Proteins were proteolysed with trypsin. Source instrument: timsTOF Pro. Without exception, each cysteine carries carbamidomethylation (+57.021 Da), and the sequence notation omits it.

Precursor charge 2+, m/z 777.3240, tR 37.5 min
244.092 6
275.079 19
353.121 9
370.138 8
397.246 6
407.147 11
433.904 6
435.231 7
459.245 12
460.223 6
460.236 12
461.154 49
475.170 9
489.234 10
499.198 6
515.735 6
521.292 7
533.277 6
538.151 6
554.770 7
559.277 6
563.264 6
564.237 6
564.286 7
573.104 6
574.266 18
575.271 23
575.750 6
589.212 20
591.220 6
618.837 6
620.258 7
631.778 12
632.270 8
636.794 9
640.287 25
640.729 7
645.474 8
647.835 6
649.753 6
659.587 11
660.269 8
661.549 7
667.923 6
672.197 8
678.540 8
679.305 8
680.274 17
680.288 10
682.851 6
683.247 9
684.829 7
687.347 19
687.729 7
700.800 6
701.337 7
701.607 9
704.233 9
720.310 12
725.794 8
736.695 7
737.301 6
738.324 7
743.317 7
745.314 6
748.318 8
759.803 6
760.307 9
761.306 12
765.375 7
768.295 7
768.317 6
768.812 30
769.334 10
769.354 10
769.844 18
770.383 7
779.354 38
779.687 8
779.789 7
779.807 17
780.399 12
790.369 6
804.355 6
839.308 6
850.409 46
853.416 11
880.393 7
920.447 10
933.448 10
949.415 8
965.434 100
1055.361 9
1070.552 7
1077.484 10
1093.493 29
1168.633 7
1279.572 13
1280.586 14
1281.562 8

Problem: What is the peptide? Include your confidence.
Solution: NCWQN[Deamidated]YLDFHR (99%)

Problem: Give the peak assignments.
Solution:
ion	m/z
b2	275.079
y3	459.245
b3	461.154
internal CWQ	475.170
y4	574.266
b4	589.212
y9-NH3++	631.778
y9++	640.287
y5	687.347
b5	704.233
y10++	720.310
precursor-H2O++	768.317
precursor-NH3++	768.812
y6	850.409
y7	965.434
y8	1093.493
y9	1279.572
y9 M+1	1280.586

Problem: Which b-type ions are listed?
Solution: b2, b3, b4 and b5.

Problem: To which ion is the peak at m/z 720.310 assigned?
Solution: The m/z 720.310 peak is y10++, meaning the last 10 residues (CWQNYLDFHR), charge 2+.